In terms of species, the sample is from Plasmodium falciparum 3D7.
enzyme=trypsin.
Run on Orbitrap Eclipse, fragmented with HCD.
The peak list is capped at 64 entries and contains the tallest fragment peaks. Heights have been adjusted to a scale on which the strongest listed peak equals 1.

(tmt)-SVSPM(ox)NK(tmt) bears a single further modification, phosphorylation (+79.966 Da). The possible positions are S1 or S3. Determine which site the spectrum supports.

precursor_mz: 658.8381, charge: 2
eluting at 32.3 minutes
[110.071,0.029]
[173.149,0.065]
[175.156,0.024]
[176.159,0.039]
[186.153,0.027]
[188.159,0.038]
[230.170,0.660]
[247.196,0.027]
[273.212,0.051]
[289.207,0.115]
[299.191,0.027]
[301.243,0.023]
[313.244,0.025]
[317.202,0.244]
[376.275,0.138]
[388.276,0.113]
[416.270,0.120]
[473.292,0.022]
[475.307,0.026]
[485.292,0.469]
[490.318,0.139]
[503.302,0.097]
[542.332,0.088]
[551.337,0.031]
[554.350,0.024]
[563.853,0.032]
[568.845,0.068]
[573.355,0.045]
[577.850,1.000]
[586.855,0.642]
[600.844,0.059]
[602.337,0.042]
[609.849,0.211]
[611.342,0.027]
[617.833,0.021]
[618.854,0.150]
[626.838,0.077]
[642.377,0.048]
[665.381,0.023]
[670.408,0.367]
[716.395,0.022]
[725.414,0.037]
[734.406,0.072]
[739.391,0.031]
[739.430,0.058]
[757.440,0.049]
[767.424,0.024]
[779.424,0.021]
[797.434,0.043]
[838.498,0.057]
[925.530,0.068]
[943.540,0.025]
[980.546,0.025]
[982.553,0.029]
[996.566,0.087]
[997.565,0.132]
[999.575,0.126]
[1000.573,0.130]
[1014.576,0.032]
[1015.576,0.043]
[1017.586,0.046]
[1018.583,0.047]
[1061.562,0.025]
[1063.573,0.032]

The modification is placed on S3, which gives (tmt)-SVS(ph)PM(ox)NK(tmt). Judged by b1 at 317.202 and b2 at 416.270, the fit is to S3 and not to S1.

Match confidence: high, 99%
Peak identities:
m/z 230.170: whole tag
m/z 289.207: a1
m/z 317.202: b1
m/z 376.275: y1
m/z 388.276: a2
m/z 416.270: b2
m/z 473.292: y2-NH3
m/z 485.292: b3-H3PO4
m/z 490.318: y2
m/z 573.355: y3-CH4SO
m/z 609.849: precursor-H3PO4++
m/z 626.838: precursor-CH4SO++
m/z 670.408: y4-CH4SO
m/z 716.395: y4-H2O
m/z 734.406: y4